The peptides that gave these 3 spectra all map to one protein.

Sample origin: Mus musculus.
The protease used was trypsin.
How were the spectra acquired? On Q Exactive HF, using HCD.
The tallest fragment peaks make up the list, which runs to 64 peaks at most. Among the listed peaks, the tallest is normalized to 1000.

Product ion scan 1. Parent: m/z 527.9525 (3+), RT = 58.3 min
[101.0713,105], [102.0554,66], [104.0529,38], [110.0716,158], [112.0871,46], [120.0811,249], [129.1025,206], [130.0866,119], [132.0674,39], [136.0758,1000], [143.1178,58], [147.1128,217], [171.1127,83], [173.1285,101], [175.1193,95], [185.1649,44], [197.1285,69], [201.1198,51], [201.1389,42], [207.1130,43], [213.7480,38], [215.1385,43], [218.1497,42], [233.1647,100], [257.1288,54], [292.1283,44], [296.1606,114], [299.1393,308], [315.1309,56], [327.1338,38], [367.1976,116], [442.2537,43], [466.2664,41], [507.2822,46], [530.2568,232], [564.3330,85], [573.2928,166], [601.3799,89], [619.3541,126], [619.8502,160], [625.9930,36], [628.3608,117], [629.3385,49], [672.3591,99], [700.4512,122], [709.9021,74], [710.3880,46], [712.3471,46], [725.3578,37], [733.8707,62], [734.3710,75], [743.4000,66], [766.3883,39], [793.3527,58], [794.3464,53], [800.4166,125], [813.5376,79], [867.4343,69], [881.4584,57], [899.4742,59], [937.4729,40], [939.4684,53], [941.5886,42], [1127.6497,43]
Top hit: YYQADQLVQRVAK
Confidence: 99%
Not ruled out: none
Labelled peaks:
  101.07 immonium Q
  112.09 immonium R-NH3
  129.10 y1-H2O+
  130.09 y1-NH3+
  136.08 immonium Y
  143.12 int VA-CO
  147.11 y1+
  171.11 int VA
  201.12 y2-NH3+
  218.15 y2+
  292.13 int YQ
  299.14 a2+
  315.13 int QAD
  327.13 b2+
  564.33 y10++
  601.38 y5+
  619.35 y11-H2O++
  619.85 y11-NH3++
  628.36 y11++
  700.45 y6+
  709.90 y12++
  813.54 y7+
  941.59 y8+
  1127.65 y10+

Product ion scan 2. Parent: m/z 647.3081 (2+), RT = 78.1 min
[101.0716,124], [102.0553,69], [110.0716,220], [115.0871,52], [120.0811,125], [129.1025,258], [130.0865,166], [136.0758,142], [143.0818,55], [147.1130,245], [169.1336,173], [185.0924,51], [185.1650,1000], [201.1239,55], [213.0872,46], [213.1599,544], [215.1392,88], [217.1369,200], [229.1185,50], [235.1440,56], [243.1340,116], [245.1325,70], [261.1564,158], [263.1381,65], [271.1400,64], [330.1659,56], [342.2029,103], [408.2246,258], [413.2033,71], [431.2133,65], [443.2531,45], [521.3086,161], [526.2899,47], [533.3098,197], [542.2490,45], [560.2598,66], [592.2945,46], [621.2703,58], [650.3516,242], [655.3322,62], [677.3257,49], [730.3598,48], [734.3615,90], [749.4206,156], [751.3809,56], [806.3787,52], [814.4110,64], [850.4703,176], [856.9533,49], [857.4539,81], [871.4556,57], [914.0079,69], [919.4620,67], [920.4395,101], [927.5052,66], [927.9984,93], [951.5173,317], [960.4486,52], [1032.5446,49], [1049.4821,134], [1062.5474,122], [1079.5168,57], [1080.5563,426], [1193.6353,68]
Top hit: LMEWLEESEK
Confidence: 99%
Not ruled out: none
Labelled peaks:
  102.06 immonium E
  129.10 y1-H2O+
  130.09 y1-NH3+
  147.11 y1+
  217.14 a2+
  245.13 b2+
  542.25 b4-H2O+
  560.26 b4+
  621.27 y5+
  655.33 b5-H2O+
  734.36 y6+
  920.44 y7+
  1049.48 y8+

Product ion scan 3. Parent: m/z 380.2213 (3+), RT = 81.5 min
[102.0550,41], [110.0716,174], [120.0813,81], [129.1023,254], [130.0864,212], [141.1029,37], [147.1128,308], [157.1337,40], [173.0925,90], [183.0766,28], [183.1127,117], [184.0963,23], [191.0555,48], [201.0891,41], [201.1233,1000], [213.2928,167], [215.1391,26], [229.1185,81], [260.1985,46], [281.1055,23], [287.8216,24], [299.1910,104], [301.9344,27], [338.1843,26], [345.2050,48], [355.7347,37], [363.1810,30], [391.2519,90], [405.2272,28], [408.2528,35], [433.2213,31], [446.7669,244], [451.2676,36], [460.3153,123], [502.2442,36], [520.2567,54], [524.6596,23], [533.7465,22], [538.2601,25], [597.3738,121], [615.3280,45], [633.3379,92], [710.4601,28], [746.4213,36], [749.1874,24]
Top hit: DLEALHSLLK
Confidence: 99%
Not ruled out: none
Labelled peaks:
  102.06 immonium E
  110.07 immonium H
  129.10 y1-H2O+
  130.09 y1-NH3+
  147.11 y1+
  173.09 int EA-CO
  183.08 int EA-H2O
  201.09 int EA
  201.12 a2+
  229.12 b2+
  260.20 y2+
  299.19 y5++
  338.18 int LHS
  355.73 y6++
  391.25 y7++
  446.77 y8-H2O++
  451.27 int LHSL
  460.32 y4+
  597.37 y5+
  710.46 y6+

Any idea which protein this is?
Dystonin (Dst, Q91ZU6).